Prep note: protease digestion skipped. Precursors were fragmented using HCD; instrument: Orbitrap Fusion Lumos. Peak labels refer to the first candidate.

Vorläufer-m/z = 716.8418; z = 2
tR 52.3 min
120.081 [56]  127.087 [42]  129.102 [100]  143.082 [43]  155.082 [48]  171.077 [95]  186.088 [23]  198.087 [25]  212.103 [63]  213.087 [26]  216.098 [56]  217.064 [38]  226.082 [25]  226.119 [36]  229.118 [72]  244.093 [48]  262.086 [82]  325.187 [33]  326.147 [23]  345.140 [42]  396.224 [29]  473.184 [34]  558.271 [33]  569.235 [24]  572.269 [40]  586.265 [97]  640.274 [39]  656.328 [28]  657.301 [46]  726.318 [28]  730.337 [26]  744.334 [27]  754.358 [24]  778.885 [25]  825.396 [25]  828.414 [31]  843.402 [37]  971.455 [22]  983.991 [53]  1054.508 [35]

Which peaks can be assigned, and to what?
{"b2-CH4SO": 198.087, "y2-H2O": 229.118, "b2": 262.086, "int(PNI)": 325.187, "int(NPN)": 326.147, "int(TNE)": 345.140, "int(PNIA)": 396.224, "b4": 473.184, "a5": 558.271, "b5-NH3": 569.235, "y5-H2O": 572.269, "b5": 586.265, "b6-NH3": 640.274, "b6": 657.301, "b7-H2O": 726.318, "b7": 744.334, "b8-H2O": 825.396, "b8": 843.402, "b9": 971.455}

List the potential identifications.
M[+15.9949]NPNIASVQTNEV
Confidence: confident, 99%
Other contenders: none in contention

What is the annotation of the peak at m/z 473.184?
m/z 473.184: b4, the first 4 residues (MNPN), charge 1+.

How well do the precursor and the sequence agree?
Theoretical m/z = 716.8405, thus error = +1.9 ppm.